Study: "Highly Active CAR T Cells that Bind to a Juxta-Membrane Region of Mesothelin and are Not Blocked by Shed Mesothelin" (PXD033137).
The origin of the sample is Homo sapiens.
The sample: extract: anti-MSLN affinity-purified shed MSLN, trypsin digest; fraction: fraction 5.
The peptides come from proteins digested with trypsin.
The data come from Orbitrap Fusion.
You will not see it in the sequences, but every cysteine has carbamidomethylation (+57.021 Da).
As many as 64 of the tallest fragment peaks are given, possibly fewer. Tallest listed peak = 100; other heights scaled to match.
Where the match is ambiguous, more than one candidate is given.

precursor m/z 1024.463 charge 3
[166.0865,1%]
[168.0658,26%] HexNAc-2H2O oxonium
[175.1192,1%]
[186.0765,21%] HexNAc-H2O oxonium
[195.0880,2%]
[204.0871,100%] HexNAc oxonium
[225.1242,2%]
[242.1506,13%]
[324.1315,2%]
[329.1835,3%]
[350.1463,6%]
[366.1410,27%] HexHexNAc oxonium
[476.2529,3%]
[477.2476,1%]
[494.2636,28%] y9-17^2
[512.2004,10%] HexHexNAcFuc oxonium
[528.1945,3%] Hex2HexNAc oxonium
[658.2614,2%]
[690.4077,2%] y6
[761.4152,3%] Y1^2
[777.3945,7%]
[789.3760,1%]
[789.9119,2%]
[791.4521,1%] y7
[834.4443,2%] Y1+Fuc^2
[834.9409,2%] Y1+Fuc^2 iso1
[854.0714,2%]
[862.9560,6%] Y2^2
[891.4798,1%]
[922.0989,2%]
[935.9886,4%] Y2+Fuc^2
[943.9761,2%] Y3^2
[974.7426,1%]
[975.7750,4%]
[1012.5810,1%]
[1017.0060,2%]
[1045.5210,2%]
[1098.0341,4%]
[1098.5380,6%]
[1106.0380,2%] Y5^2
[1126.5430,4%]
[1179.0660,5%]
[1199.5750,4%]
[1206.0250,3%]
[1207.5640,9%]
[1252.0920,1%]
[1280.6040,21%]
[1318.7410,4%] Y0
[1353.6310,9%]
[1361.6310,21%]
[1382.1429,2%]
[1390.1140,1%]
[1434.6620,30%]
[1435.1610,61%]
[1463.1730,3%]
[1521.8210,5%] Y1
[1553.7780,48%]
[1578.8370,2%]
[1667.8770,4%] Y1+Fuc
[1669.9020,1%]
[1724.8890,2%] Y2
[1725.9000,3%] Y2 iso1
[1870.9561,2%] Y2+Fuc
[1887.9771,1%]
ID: KWNVTSLETLK with an N-glycan of about 1753 Da, composition not settled (highly likely)